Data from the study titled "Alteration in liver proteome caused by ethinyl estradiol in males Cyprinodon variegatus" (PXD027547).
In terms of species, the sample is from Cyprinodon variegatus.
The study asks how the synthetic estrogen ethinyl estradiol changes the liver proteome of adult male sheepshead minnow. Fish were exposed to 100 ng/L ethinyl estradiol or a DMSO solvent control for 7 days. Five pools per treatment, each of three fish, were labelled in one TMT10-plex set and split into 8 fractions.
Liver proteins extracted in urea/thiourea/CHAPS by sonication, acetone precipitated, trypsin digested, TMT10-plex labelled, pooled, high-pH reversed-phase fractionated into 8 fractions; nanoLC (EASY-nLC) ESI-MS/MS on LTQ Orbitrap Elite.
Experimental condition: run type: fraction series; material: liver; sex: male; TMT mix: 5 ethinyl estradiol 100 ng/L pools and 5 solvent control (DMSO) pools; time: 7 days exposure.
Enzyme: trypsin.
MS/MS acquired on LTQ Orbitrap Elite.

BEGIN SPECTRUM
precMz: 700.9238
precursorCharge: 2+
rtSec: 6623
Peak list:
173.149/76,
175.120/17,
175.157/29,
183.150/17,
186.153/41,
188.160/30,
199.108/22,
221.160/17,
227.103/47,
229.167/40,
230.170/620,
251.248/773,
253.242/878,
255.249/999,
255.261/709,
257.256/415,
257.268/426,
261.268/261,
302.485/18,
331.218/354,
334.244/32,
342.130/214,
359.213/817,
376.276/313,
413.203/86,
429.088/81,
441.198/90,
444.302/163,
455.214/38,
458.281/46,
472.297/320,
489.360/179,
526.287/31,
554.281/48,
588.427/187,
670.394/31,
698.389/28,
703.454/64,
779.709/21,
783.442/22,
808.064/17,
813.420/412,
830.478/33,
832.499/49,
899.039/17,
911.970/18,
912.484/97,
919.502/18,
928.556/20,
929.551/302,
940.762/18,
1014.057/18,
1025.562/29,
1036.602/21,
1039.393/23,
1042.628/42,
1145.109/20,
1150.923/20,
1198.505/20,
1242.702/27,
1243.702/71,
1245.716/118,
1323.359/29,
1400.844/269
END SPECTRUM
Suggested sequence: [+229.1629]-ELPEDVIK[+229.1629]
Probability: 99%
Modified residues: a TMT 6/10/11-plex tag on the N-terminus and a TMT 6/10/11-plex tag on K8
Monoisotopic mass: 1399.8328 Da
Backbone bonds with an ion: 7 of 7
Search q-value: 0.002
Source protein: Fatty acid-binding protein, liver-type (A0A3Q2GN34)
Position in protein: 23-30
Organism: Cyprinodon variegatus
Observed mass: 1399.833 Da
Cleavage: one end was not made by the enzyme
Explained peaks: whole tag (230.170) | a1 (331.218) | internal PED (342.130) | b1 (359.213) | y1 (376.276) | internal PEDV (441.198) | a2 (444.302) | internal LPED (455.214) | b2 (472.297) | y2 (489.360) | internal PEDVI (554.281) | y3 (588.427) | a4 (670.394) | b4 (698.389) | y4 (703.454) | b5 (813.420) | y5 (832.499) | b6 (912.484) | y6 (929.551) | b7 (1025.562) | y7 (1042.628) | precursor (1400.844)